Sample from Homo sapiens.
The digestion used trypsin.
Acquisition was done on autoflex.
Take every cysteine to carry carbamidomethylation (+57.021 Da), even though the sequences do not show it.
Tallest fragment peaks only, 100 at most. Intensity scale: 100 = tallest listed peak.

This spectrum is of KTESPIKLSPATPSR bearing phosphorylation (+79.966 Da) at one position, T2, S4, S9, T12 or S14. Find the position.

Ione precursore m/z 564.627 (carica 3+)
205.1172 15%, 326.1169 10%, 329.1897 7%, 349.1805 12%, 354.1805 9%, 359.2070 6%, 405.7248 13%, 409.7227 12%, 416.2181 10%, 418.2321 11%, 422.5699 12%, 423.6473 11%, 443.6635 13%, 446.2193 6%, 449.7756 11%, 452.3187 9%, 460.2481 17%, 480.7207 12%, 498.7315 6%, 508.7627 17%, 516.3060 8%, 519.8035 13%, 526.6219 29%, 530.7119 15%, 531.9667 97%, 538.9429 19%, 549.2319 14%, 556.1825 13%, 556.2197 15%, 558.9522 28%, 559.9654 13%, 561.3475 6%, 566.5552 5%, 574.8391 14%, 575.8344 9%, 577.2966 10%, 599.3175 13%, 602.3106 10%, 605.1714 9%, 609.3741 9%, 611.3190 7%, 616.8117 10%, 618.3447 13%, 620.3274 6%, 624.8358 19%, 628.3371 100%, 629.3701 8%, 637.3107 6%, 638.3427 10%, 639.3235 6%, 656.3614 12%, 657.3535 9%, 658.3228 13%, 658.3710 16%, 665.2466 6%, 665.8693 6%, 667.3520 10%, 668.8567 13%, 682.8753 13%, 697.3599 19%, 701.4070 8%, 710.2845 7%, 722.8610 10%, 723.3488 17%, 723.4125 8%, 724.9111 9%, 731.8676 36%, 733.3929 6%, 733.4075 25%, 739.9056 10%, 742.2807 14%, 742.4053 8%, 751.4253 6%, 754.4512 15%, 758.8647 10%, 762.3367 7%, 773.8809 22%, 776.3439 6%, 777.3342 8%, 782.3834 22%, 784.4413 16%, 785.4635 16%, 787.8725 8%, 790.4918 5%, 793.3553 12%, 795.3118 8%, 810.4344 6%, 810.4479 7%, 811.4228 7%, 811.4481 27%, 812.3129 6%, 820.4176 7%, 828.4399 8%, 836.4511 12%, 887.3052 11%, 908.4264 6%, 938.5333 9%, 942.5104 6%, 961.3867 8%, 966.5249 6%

Result: site S9, KTESPIKLS[Phospho]PATPSR. The evidence from y4 at 460.2481, b11++ at 616.8117 and y6 at 628.3371 fits S9 and not T12. The ions b6 at 656.3614, b7 at 784.4413 and y8 at 908.4264 fit S9 and not S4. Placement on S9 fits y4 at 460.2481, b11++ at 616.8117 and y6 at 628.3371; placement on S14 does not.

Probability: 99%
Matched peaks: y7-H3PO4++ at 349.18; y3 at 359.21; y8-H3PO4++ at 405.72; b4 at 446.22; internal-PIKL at 452.32; y4 at 460.25; precursor-H3PO4+++ at 531.97; precursor-NH3+++ at 558.95; y11-H3PO4++ at 574.84; y6-NH3 at 611.32; b11++ at 616.81; b12-H3PO4++ at 618.34; y6 at 628.34; b6-H2O at 638.34; b6-NH3 at 639.32; b6 at 656.36; b12-H2O++ at 658.32; b12++ at 667.35; y13-H3PO4++ at 682.88; y7-H3PO4 at 697.36; y13-H2O++ at 722.86; y13-NH3++ at 723.35; y13++ at 731.87; y14-H3PO4++ at 733.41; y14-NH3++ at 773.88; y7-H2O at 777.33; y14++ at 782.38; b7 at 784.44; y8-H3PO4 at 810.45; y8 at 908.43; y9-H3PO4 at 938.53